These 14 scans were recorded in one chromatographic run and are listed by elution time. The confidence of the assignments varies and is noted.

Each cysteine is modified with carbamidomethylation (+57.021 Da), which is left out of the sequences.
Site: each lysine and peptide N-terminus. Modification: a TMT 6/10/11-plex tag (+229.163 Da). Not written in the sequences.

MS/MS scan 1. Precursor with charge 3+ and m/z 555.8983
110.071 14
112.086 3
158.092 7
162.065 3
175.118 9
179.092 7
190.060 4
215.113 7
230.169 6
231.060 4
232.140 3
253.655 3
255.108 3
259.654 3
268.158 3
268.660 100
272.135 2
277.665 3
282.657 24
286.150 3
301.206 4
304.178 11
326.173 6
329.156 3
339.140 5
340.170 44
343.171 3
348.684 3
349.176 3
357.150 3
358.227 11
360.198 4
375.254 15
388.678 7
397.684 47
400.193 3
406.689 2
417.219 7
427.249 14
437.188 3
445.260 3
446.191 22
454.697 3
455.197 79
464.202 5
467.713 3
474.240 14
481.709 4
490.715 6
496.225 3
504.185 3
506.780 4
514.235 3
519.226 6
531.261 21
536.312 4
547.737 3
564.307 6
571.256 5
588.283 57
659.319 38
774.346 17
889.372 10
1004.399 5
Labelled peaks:
  175.118 y1 +R
  232.140 y2 +G
  360.198 y4 +GA
  417.219 y5 +G
  474.240 y6 +G
  531.261 y7 +G
  588.283 y8 +G
  659.319 y9 +A
  774.346 y10 +D
  889.372 y11 +D
  1004.399 y12 +D
  301.206 b1 +A
  358.227 b2 +G
  504.185 b7²⁺
  158.092 y1-NH3
  215.113 y2-NH3
  286.150 y3-NH3
  343.171 y4-NH3
  400.193 y5-NH3
  514.235 y7-NH3
  571.256 y8-NH3
  427.249 b3-H3PO4
  564.307 b4-H3PO4
  282.657 b4-H3PO4²⁺
  340.170 b5-H3PO4²⁺
  397.684 b6-H3PO4²⁺
  455.197 b7-H3PO4²⁺
  490.715 b8-H3PO4²⁺
  519.226 b9-H3PO4²⁺
  547.737 b10-H3PO4²⁺
  231.060 DD internal
  110.071 imm H
  112.086 imm R-NH3
  230.169 cleaved tag
Possible identities:
* AGS(+79.97)HDDDAGGGGGAGR | 99%
Protein: Uncharacterized protein (CHLRE_10g430700v5, A0A2K3D9U8)

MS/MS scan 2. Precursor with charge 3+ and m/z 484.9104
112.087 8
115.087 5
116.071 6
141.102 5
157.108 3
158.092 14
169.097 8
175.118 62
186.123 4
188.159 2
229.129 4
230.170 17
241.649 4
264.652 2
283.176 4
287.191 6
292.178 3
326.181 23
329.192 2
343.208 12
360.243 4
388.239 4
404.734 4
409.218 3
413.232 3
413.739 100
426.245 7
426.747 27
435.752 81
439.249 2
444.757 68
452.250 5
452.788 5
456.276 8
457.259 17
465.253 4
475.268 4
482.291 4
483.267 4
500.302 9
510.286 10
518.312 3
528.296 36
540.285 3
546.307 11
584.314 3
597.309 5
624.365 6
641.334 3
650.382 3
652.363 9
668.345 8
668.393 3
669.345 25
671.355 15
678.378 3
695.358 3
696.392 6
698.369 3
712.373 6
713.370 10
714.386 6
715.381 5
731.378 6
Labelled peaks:
  175.118 y1 +R
  329.192 y3 +PG
  426.245 y4 +P
  584.314 y6 +SA
  157.108 y1-H2O
  158.092 y1-NH3
  409.218 y4-NH3
  668.345 y7-NH3
  292.178 b4-H3PO4²⁺
  465.253 b8-H3PO4²⁺
  452.250 precursor-H3PO4³⁺
  112.087 imm R-NH3
  230.170 cleaved tag
Possible identities:
* RAGS(+79.97)STSAPPGR | 65%
* RAGSS(+79.97)TSAPPGR | 15%
* RAGSST(+79.97)SAPPGR | 10%
Too few site-determining ions to place the modification firmly.
Protein: Uncharacterized protein (CHLRE_06g289600v5, A0A2K3DQB5)

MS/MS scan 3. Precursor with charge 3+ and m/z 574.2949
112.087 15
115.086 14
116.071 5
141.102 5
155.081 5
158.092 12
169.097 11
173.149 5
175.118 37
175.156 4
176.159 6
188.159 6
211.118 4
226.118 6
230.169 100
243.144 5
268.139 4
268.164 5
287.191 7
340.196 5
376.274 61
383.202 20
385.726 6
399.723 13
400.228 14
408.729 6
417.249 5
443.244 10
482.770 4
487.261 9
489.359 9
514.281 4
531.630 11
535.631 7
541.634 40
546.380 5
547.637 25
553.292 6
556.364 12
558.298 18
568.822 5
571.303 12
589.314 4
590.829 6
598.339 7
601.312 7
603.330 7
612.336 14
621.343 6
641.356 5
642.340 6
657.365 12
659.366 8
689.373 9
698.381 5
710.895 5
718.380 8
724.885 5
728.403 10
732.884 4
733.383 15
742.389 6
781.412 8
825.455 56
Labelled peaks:
  175.118 y1 +R
  400.228 y4 +PGA
  487.261 y5 +S
  558.298 y6 +A
  657.365 y7 +V
  728.403 y8 +A
  825.455 y9 +P
  590.829 y13²⁺
  287.191 b1 +G
  158.092 y1-NH3
  383.202 y4-NH3
  482.770 y10-NH3²⁺
  443.244 b3-H3PO4
  514.281 b4-H3PO4
  571.303 b5-H3PO4
  642.340 b6-H3PO4
  399.723 b7-H3PO4²⁺
  568.822 b11-H3PO4²⁺
  612.336 b12-H3PO4²⁺
  689.373 b14-H3PO4²⁺
  724.885 b15-H3PO4²⁺
  541.634 precursor-H3PO4³⁺
  141.102 PA-CO internal
  155.081 PG internal
  169.097 PA internal
  226.118 PGA internal
  268.164 PAV internal
  112.087 imm R-NH3
  230.169 cleaved tag
Possible identities:
* GSS(+79.97)AGARPAVASPGAR | 65%
* GS(+79.97)SAGARPAVASPGAR | 35%
Too few site-determining ions to place the modification firmly.
Protein: Uncharacterized protein (CHLRE_17g731001v5, A0A2K3CR03)

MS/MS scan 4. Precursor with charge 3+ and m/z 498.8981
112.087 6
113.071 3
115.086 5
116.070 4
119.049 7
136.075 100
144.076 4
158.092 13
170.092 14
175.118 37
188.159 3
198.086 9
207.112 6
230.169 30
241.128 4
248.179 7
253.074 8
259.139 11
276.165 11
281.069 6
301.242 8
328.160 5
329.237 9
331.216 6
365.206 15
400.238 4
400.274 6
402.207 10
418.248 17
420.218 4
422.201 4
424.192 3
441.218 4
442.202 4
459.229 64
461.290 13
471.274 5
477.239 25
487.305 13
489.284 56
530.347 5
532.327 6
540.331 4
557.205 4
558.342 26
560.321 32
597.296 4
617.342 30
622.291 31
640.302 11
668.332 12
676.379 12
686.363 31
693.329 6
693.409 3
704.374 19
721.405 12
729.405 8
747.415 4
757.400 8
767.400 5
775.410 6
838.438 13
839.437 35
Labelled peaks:
  175.118 y1 +R
  276.165 y2 +T
  557.205 y5 +GGS(+79.97)
  331.216 b1 +T
  418.248 b2 +S
  489.284 b3 +A
  560.321 b4 +A
  617.342 b5 +G
  704.374 b6 +S
  775.410 b7 +A
  158.092 y1-NH3
  259.139 y2-NH3
  402.207 y4-H3PO4
  459.229 y5-H3PO4
  622.291 y6-H3PO4
  693.329 y7-H3PO4
  400.238 b2-H2O
  471.274 b3-H2O
  686.363 b6-H2O
  757.400 b7-H2O
  461.290 a3
  532.327 a4
  676.379 a6
  747.415 a7
  112.087 imm R-NH3
  136.075 imm Y
  230.169 cleaved tag
Possible identities:
* TSAAGSAYGGS(+79.97)TR | 98%
Protein: Uncharacterized protein (CHLRE_09g389150v5, A0A2K3DDM6)
Likely also present: VASAYTR (2+, m/z 498.79): b2 400.274, b3 487.305, b4 558.342, y5 597.296, y6 668.332, b5 721.405

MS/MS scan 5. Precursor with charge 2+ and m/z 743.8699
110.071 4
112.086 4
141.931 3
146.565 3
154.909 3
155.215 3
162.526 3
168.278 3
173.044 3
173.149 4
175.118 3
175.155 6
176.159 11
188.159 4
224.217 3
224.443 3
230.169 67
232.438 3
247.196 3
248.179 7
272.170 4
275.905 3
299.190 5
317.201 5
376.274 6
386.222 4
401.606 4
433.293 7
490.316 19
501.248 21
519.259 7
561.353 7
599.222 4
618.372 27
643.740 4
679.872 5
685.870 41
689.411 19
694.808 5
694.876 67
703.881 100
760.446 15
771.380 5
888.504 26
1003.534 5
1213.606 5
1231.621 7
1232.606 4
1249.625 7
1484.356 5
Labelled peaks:
  376.274 y1 +K
  433.293 y2 +G
  490.316 y3 +G
  561.353 y4 +A
  618.372 y5 +G
  689.411 y6 +A
  760.446 y7 +A
  888.504 y9 +GA
  1003.534 y10 +D
  317.201 b1 +S
  599.222 b3 +S(+79.97)D
  386.222 b2-H3PO4
  501.248 b3-H3PO4
  771.380 b7-H3PO4
  694.876 precursor-H3PO4²⁺
  230.169 cleaved tag
Possible identities:
* SS(+79.97)DGAAAGAGGK | 75%
* S(+79.97)SDGAAAGAGGK | 20%
Too few site-determining ions to place the modification firmly.

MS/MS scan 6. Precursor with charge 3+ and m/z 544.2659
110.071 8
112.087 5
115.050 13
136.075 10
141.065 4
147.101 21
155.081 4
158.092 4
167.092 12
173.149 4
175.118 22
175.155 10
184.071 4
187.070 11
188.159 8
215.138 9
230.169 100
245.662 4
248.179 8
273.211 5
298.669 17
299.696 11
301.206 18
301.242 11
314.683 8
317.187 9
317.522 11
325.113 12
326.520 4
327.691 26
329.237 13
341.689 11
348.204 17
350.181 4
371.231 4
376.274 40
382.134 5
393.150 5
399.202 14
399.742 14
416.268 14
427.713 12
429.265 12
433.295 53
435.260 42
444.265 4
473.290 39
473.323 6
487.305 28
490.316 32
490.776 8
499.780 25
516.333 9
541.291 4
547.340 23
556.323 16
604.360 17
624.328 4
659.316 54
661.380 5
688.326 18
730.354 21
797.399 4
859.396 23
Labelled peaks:
  376.274 y1 +K
  433.295 y2 +G
  490.316 y3 +G
  245.662 y3²⁺
  547.340 y4 +G
  604.360 y5 +G
  661.380 y6 +G
  329.237 b1 +V
  416.268 b2 +S
  473.290 b3 +G
  556.323 b4-H2O
  301.242 a1
  230.169 cleaved tag
Possible identities:
* VSGTS(+79.97)GDGGGGGGK | 55%
* VSGT(+79.97)SGDGGGGGGK | 40%
Too few site-determining ions to place the modification firmly.
Protein: RING-type domain-containing protein (CHLRE_07g350900v5, A0A2K3DLA8)

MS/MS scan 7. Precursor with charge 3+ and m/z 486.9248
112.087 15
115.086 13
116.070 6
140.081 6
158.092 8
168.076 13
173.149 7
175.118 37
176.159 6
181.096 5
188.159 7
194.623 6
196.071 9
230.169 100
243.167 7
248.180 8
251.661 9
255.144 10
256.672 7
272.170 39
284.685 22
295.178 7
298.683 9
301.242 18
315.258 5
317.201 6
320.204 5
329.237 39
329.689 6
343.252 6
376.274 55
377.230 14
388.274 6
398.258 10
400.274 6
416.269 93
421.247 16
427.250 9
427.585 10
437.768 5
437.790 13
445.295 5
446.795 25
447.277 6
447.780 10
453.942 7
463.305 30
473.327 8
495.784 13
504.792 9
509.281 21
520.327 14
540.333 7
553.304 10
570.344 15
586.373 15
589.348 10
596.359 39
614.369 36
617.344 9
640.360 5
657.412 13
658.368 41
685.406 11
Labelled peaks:
  376.274 y1 +K
  463.305 y2 +S
  520.327 y3 +G
  329.237 b1 +V
  416.269 b2 +S
  614.369 b4 +PT
  685.406 b5 +A
  445.295 y2-H2O
  251.661 y3-H2O²⁺
  589.348 y4-H3PO4
  295.178 y4-H3PO4²⁺
  398.258 b2-H2O
  596.359 b4-H2O
  301.242 a1
  388.274 a2
  586.373 a4
  657.412 a5
  230.169 cleaved tag
Possible identities:
* VSPTASS(+79.97)GSK | 85%
* VSPTAS(+79.97)SGSK | 10%
Too few site-determining ions to place the modification firmly.
Protein: Putative sphingomylinase (SM, Q0ZAI8)

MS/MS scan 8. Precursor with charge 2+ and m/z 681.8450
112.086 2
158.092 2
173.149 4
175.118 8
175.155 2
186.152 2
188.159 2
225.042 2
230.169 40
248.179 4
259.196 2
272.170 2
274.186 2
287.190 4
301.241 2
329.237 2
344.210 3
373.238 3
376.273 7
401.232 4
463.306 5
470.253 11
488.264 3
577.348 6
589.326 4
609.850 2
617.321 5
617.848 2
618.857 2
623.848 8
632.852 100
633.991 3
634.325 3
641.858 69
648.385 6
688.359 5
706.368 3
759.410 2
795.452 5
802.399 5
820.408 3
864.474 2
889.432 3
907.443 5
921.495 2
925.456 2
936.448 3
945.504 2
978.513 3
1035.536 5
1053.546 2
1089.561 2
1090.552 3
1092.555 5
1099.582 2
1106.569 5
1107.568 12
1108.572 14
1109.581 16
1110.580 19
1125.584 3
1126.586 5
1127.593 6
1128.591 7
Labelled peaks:
  376.273 y1 +K
  463.306 y2 +S
  577.348 y3 +N
  648.385 y4 +A
  795.452 y5 +F
  287.190 b1 +G
  344.210 b2 +G
  401.232 b3 +G
  864.474 y6-H3PO4
  921.495 y7-H3PO4
  978.513 y8-H3PO4
  470.253 b4-H3PO4
  617.321 b5-H3PO4
  688.359 b6-H3PO4
  802.399 b7-H3PO4
  889.432 b8-H3PO4
  259.196 a1
  373.238 a3
  632.852 precursor-H3PO4²⁺
  230.169 cleaved tag
Possible identities:
* GGGS(+79.97)FANSK | 99%

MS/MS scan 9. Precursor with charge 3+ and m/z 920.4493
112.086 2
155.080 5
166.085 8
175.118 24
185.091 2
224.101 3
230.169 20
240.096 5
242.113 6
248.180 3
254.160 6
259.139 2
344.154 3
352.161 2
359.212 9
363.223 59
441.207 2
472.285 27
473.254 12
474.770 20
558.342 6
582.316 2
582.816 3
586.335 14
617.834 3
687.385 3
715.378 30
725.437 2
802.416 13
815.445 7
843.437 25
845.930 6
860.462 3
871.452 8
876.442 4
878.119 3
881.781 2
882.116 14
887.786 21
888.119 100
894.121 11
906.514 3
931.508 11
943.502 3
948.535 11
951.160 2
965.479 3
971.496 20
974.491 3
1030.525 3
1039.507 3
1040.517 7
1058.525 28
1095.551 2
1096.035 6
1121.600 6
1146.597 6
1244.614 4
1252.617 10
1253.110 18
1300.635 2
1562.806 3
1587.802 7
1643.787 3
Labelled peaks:
  175.118 y1 +R
  472.285 y4 +PSL
  725.437 y6 +PR
  363.223 y6²⁺
  359.212 b1 +E
  473.254 b2 +N
  586.335 b3 +L
  715.378 b4 +E
  843.437 b5 +Q
  971.496 b6 +Q
  1058.525 b7 +S
  948.535 y9-H3PO4
  474.770 y9-H3PO4²⁺
  582.316 y12-H3PO4²⁺
  617.834 y13-H3PO4²⁺
  802.416 y17-H3PO4²⁺
  845.930 y18-H3PO4²⁺
  1040.517 b7-H2O
  558.342 a3
  687.385 a4
  815.445 a5
  943.502 a6
  1030.525 a7
  887.786 precursor-H3PO4³⁺
  155.080 PG internal
  185.091 SP internal
  224.101 SPG-H2O internal
  242.113 SPG internal
  254.160 PR internal
  344.154 QQS internal
  441.207 QQSP internal
  112.086 imm R-NH3
  230.169 cleaved tag
  582.816 y12-H3PO4²⁺ isotope
Possible identities:
* ENLEQQSPGSQAGSAPGS(+79.97)PRPSLR | 99%

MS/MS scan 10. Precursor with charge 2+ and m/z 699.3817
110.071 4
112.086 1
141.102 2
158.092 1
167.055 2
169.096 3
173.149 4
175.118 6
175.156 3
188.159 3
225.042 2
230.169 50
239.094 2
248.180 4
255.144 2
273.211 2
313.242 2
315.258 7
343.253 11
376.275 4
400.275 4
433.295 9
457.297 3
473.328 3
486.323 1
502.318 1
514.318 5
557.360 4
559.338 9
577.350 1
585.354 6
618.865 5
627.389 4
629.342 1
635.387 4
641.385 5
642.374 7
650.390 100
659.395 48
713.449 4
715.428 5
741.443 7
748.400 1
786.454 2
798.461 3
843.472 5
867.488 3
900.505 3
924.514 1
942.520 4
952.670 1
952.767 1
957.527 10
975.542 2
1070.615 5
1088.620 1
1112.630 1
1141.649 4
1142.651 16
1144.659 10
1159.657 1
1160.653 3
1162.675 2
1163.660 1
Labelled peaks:
  376.275 y1 +K
  433.295 y2 +G
  343.253 b1 +L
  400.275 b2 +G
  457.297 b3 +G
  514.318 b4 +G
  585.354 b5 +A
  642.374 b6 +G
  741.443 b7 +V
  798.461 b8 +G
  502.318 y3-H3PO4
  559.338 y4-H3PO4
  715.428 y6-H3PO4
  900.505 y9-H3PO4
  957.527 y10-H3PO4
  867.488 b9-H3PO4
  924.514 b10-H3PO4
  315.258 a1
  486.323 a4
  557.360 a5
  713.449 a7
  650.390 precursor-H3PO4²⁺
  230.169 cleaved tag
Possible identities:
* LGGGAGVGS(+79.97)GK | 99%
Protein: Protein kinase domain-containing protein (CHLRE_14g626466v5, A0A2K3CYC2)

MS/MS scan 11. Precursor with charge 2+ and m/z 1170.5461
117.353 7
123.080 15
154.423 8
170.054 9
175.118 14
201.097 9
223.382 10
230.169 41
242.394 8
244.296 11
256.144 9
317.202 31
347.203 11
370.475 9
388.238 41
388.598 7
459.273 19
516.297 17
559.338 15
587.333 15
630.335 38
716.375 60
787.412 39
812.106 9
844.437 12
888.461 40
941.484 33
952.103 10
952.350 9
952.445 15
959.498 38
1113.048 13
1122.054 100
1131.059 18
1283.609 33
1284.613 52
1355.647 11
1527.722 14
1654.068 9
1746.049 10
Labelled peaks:
  175.118 y1 +R
  347.203 y3 +AT
  630.335 y5 +PW
  317.202 b1 +S
  388.238 b2 +A
  459.273 b3 +A
  516.297 b4 +G
  587.333 b5 +A
  716.375 b6 +E
  787.412 b7 +A
  888.461 b8 +T
  959.498 b9 +A
  1283.609 y12-H3PO4
  941.484 b9-H2O
  559.338 a5
  230.169 cleaved tag
Possible identities:
* SAAGAEATAPSS(+79.97)SGQQPWATR | 35%
* SAAGAEATAPS(+79.97)SSGQQPWATR | 30%
* SAAGAEATAPSSS(+79.97)GQQPWATR | 30%
Too few site-determining ions to place the modification firmly.
Protein: Uncharacterized protein (CHLRE_08g375050v5, A8IZF3)

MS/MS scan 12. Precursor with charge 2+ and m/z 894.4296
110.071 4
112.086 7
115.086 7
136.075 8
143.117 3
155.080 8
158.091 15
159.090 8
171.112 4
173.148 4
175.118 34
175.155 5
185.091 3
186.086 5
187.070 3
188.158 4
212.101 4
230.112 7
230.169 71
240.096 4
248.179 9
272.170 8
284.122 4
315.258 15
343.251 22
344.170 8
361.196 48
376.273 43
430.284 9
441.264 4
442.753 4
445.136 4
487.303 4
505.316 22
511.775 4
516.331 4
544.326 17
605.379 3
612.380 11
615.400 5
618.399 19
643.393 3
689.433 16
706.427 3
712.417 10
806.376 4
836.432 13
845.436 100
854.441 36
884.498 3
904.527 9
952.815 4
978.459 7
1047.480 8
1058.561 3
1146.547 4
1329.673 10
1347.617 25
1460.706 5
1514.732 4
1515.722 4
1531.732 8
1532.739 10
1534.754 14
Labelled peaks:
  175.118 y1 +R
  361.196 y2 +W
  806.376 y7
  978.459 y9 +AT
  343.251 b1 +L
  430.284 b2 +S
  544.326 b3 +N
  643.393 b4 +V
  158.091 y1-NH3
  344.170 y2-NH3
  1047.480 y10-H3PO4
  1146.547 y11-H3PO4
  1347.617 y13-H3PO4
  712.417 b5-H3PO4
  884.498 b7-H3PO4
  1058.561 b9-H3PO4
  1329.673 b12-H3PO4
  315.258 a1
  516.331 a3
  615.400 a4
  845.436 precursor-H3PO4²⁺
  212.101 SAA-H2O internal
  230.112 SAA internal
  112.086 imm R-NH3
  159.090 imm W
  230.169 cleaved tag
Possible identities:
* LSNVS(+79.97)ATSSAAEWR | 98%
Protein: VIT domain-containing protein (CHLRE_06g297800v5, A0A2K3DQQ3)

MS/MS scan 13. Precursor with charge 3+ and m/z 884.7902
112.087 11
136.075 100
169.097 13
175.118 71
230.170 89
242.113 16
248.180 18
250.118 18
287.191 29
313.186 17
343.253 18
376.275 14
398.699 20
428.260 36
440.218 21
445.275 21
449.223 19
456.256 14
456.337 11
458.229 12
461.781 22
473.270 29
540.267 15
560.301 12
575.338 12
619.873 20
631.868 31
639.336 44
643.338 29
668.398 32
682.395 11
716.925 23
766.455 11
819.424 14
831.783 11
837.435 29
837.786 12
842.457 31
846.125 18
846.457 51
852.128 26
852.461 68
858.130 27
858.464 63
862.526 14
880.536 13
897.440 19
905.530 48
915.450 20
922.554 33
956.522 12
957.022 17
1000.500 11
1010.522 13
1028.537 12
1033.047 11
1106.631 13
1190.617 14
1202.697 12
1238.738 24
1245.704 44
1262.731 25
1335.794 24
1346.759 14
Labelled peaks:
  175.118 y1 +R
  428.260 y4 +PGV
  922.554 y8
  461.781 y8²⁺
  1262.731 y12
  631.868 y12²⁺
  682.395 y13²⁺ +T
  956.522 y18²⁺
  287.191 b1 +G
  473.270 b2 +W
  560.301 b3 +S
  905.530 y8-NH3
  1245.704 y12-NH3
  1346.759 y13-NH3
  643.338 b4-H3PO4
  915.450 b7-H3PO4
  1028.537 b8-H3PO4
  445.275 a2
  852.128 precursor-H3PO4³⁺
  242.113 PSG internal
  112.087 imm R-NH3
  136.075 imm Y
  230.170 cleaved tag
  852.461 precursor-H3PO4³⁺ isotope
  957.022 y18²⁺ isotope
Possible identities:
* GWST(+79.97)GNTLYTPSGVPIQRPGVR | 90%
* GWSTGNT(+79.97)LYTPSGVPIQRPGVR | 5%
Too few site-determining ions to place the modification firmly.
Protein: Pyruvate kinase (CHLRE_05g234700v5, A0A2K3DST4)

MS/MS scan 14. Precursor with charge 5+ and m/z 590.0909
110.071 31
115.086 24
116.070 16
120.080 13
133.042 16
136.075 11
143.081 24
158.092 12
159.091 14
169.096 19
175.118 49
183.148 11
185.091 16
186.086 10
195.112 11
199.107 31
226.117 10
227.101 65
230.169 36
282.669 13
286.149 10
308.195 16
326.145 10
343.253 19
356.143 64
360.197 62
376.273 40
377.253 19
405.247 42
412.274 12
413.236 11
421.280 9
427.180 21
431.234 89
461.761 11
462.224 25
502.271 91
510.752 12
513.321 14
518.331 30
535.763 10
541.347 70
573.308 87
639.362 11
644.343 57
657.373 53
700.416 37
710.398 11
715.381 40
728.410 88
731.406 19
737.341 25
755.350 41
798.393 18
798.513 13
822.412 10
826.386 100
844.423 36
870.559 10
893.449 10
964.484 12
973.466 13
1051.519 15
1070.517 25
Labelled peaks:
  175.118 y1 +R
  360.197 y3 +GQ
  431.234 y4 +A
  502.271 y5 +A
  573.308 y6 +A
  644.343 y7 +A
  715.381 y8 +A
  844.423 y9 +E
  973.466 y10 +E
  1070.517 y11 +P
  535.763 y11²⁺
  343.253 b1 +L
  755.350 b5
  826.386 b6 +A
  158.092 y1-NH3
  286.149 y2-NH3
  412.274 b2-H3PO4
  513.321 b3-H3PO4
  657.373 b5-H3PO4
  737.341 b5-H2O
  728.410 b6-H3PO4
  798.393 a6
  115.086 AA-CO internal
  143.081 AA internal
  169.096 AP internal
  185.091 SP internal
  186.086 GQ internal
  195.112 PP internal
  199.107 PE-CO internal
  226.117 GAP internal
  227.101 PE internal
  308.195 PPI internal
  356.143 PEE internal
  405.247 PPPI internal
  421.280 PPIL internal
  427.180 PEEA internal
  518.331 PPPIL internal
  133.042 imm C(cam)
  230.169 cleaved tag
Possible identities:
* LS(+79.97)TSGAPPPILSGCAASPEEAAAAAGQR | 80%
* LST(+79.97)SGAPPPILSGCAASPEEAAAAAGQR | 15%
Too few site-determining ions to place the modification firmly.
Protein: AAA+ ATPase domain-containing protein (CHLRE_17g747247v5, A0A2K3CS49)

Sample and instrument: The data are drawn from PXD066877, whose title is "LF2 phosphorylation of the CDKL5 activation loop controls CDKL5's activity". Sampled organism(s): Chlamydomonas reinhardtii. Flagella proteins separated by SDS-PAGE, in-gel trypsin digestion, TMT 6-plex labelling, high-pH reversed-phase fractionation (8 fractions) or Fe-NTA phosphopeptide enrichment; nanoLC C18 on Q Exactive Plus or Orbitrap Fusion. Sample details: method: TMT 6-plex, Q Exactive Plus. The digestion used trypsin. The fragments were produced by HCD.